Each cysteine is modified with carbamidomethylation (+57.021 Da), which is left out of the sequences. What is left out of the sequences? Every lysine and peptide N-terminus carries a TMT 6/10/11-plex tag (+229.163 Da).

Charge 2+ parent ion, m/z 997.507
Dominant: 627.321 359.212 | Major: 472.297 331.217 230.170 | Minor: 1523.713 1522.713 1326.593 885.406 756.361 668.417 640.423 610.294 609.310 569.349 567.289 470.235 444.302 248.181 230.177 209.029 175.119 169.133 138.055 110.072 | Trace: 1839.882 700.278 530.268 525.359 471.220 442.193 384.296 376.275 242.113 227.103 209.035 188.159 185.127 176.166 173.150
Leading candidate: ELPVPGSAEEEPPSGGGR
Certainty: high, 99%
Theoretical neutral mass: 1992.9955 Da; Intensity explained: 80%; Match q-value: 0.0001; Source protein: Intron Large complex component GCFC2 (GCFC2, P16383); Protein's organism: Homo sapiens; Observed mass: 1992.999 Da; Stretches of unproven order: P5-E9, P13-G17
What each peak is:
ion	m/z
y1+	175.119
y6+	530.268
y7+	627.321
y8+	756.361
y9+	885.406
y14+	1326.593
y16+	1522.713
b1+	359.212
b2+	472.297
b3+	569.349
b4+	668.417
y7-H2O+	609.310
y7-NH3+	610.294
a1+	331.217
a2+	444.302
a4+	640.423
internal EP	227.103
internal PGS	242.113
internal PGSAE	442.193
intact tag	230.170
y16+ iso1	1523.713

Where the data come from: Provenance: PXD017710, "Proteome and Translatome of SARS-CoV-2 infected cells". Source species: Homo sapiens. The sample: run type: fraction series; material: cells; fraction: 1. Cleavage enzyme: trypsin. Spectra from Q Exactive HF, fragmentation method HCD.